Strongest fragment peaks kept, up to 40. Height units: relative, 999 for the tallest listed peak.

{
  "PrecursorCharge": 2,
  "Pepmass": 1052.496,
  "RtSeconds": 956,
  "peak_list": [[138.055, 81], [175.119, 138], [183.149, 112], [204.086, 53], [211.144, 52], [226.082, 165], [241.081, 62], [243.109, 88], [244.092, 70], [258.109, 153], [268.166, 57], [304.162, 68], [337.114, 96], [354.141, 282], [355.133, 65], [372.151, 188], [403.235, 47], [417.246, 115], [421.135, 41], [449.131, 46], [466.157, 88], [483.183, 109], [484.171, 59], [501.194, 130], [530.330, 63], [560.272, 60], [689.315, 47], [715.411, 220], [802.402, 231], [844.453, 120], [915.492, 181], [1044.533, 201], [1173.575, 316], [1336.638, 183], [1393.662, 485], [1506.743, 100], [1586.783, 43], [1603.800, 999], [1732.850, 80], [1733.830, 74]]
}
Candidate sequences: {"ENQEPLGYEEAEGQILER": 0.99}
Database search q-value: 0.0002 | Stretches of unproven order: E1-N2, G13-Q14
Peak assignments:
| m/z | ion |
|---|---|
| 175.119 | y1 |
| 183.149 | PL-CO internal |
| 211.144 | PL internal |
| 226.082 | b2-H2O |
| 243.109 | NQ internal |
| 244.092 | b2 |
| 258.109 | QE internal |
| 268.166 | PLG internal |
| 304.162 | y2 |
| 354.141 | b3-H2O |
| 372.151 | b3 |
| 417.246 | y3 |
| 483.183 | b4-H2O |
| 484.171 | b4-NH3 |
| 501.194 | b4 |
| 530.330 | y4 |
| 560.272 | PLGYE internal |
| 689.315 | PLGYEE internal |
| 715.411 | y6 |
| 802.402 | y14(2+) |
| 844.453 | y7 |
| 915.492 | y8 |
| 1044.533 | y9 |
| 1173.575 | y10 |
| 1336.638 | y11 |
| 1393.662 | y12 |
| 1506.743 | y13 |
| 1586.783 | y14-NH3 |
| 1603.800 | y14 |
| 1732.850 | y15 |

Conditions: Single run from the rat cardiomyoblast cell line H9c2, labelled GA. Sample conditions: strain: H9c2. The protease here was trypsin. The method of fragmentation was HCD.